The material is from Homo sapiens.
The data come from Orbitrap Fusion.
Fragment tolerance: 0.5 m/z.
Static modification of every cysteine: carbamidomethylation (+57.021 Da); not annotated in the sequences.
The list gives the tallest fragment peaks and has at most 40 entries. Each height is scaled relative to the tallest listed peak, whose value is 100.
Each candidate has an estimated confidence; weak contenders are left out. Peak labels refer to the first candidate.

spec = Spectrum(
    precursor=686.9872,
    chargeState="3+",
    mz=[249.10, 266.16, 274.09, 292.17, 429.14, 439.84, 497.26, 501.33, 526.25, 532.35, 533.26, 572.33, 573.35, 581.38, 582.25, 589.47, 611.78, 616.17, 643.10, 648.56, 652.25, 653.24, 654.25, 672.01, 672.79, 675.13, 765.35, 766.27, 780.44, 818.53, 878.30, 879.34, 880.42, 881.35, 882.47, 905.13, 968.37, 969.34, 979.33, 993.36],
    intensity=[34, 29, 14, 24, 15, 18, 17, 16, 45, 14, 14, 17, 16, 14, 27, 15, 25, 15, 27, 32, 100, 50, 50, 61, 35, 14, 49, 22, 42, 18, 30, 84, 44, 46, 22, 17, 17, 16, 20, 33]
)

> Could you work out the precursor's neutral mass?
A neutral mass of 2057.940 Da follows from (m/z − 1.00728) × 3.

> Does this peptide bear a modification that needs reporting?
Yes; a heavy SILAC label on R2, phosphorylation on S14 and a heavy SILAC label on K18.

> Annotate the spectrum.
292.17 is y2 | 429.14 is y3 | 526.25 is y4 | 878.30 is y7 | 439.84 is y7^2 | 979.33 is y8 | 266.16 is b2 | 652.25 is b6 | 765.35 is b7 | 879.34 is b8 | 993.36 is b9 | 497.26 is b9^2 | 274.09 is y2-18 | 881.35 is y8-98 | 968.37 is y9-98 | 249.10 is b2-17 | 654.25 is parent-98^3 | 653.24 is b6 iso1 | 766.27 is b7 iso1 | 880.42 is b8 iso1 | 882.47 is y8-98 iso1

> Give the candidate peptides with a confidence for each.
VR[Label:13C(6)15N(4)]PSSDLNNSTGQS[Phospho]PHHK[Label:13C(6)15N(2)]
Confidence: 95%

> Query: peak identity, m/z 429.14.
The ion at m/z 429.14 is y3, corresponding to the last 3 residues (HHK), charge 1+.

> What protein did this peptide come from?
MAP/microtubule affinity-regulating kinase 3 (MARK3, P27448), residues 387 to 404.

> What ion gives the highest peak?
Assignment for m/z 652.25: b6, i.e. the first 6 residues (VRPSSD), charge 1+.

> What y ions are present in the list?
y2, y3, y4, y7 and y8.